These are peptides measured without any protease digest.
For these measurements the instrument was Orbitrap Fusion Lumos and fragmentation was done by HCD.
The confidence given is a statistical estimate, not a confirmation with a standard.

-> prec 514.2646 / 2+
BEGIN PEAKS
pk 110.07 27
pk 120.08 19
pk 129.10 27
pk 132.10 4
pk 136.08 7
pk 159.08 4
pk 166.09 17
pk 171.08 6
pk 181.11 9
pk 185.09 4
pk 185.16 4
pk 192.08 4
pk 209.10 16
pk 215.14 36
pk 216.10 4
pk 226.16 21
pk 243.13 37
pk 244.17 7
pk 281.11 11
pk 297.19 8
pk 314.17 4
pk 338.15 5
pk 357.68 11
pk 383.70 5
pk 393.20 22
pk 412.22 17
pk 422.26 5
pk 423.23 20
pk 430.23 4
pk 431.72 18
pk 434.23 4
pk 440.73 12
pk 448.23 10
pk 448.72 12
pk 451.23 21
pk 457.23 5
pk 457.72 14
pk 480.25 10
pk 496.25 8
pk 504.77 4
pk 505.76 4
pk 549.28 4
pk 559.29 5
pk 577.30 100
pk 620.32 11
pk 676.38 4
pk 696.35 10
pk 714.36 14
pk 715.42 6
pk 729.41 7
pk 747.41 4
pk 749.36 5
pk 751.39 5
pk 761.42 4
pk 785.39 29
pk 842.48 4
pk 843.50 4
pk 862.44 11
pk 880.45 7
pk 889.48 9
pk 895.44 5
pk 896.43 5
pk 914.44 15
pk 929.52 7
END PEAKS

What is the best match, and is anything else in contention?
{"LEAHPKADF": "99%"}

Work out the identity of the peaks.
166.09,y1
281.11,y2
480.25,y4
577.30,y5
714.36,y6
357.68,y6++
785.39,y7
393.20,y7++
914.44,y8
457.72,y8++
243.13,b2
314.17,b3
451.23,b4
676.38,b6
747.41,b7
862.44,b8
431.72,b8++
559.29,y5-H2O
696.35,y6-H2O
896.43,y8-H2O
448.72,y8-H2O++
729.41,b7-H2O
215.14,a2
423.23,a4
181.11,AH-CO internal
209.10,AH internal
226.16,PK internal
297.19,PKA internal
338.15,EAH internal
412.22,PKAD internal
110.07,immonium H
120.08,immonium F

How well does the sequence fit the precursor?
Compared with the calculated m/z (514.2640), the error amounts to +1.2 ppm.